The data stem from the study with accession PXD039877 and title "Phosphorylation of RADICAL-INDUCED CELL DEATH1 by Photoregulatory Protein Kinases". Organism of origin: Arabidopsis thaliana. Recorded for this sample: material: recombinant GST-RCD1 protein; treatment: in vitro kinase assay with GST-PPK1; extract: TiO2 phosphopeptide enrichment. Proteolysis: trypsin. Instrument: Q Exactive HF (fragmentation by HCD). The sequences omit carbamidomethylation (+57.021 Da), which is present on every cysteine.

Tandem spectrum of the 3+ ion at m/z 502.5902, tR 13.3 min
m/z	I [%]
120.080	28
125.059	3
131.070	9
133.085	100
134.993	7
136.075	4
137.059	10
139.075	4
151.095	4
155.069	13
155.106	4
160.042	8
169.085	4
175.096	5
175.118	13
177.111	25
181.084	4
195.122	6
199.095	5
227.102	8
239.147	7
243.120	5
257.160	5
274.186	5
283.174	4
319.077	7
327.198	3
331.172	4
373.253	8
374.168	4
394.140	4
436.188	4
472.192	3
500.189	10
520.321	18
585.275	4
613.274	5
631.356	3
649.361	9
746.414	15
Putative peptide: M[+15.9949]NTHIFPEFVVR, firm
Mods: oxidation on M1
Molecular formula: C69H104N18O18S
Mass error: -0.6 ppm
Bond coverage: 8 of 11
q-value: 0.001
Observed mass: 1504.749 Da
Residues the ladder does not order: M1-H4
Explained peaks:
120.080: F immonium
175.118: y1
257.160: y2-NH3
274.186: y2
373.253: y3
374.168: FPE internal
436.188: b4-CH4SO
472.192: a4
500.189: b4
520.321: y4
585.275: a5
613.274: b5
631.356: y5-H2O
649.361: y5
746.414: y6